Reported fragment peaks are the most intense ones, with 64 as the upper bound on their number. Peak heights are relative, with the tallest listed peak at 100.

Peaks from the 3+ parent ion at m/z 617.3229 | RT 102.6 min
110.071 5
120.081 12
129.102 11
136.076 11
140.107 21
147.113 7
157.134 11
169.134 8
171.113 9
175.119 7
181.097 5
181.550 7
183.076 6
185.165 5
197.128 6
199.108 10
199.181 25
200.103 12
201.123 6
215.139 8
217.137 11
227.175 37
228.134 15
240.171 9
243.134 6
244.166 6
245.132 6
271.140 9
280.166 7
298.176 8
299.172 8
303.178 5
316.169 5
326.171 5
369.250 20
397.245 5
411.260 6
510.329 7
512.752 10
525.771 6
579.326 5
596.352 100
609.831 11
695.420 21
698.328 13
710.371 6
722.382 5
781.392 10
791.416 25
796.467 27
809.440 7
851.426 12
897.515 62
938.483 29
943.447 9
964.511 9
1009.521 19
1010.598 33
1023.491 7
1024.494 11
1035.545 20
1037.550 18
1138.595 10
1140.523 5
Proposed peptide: ALK[Propionyl]MIVDPVEPHGEMK
Estimated confidence: 0.40
Precursor neutral mass: 1848.947 Da
Annotation:
147.11  y1 +K
698.33  y6
1023.49  y9 +PVE
369.25  b3 +ALK[Propionyl]
722.38  b13²⁺
129.10  y1-H2O
596.35  b5-NH3
695.42  b6-NH3
157.13  a2
326.17  int(PVE)
110.07  imm. H

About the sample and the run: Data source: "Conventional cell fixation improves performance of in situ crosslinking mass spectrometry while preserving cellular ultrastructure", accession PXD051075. The study covers Escherichia coli and Homo sapiens. Protease: trypsin. Mass spectrometer Orbitrap Eclipse, fragmentation HCD.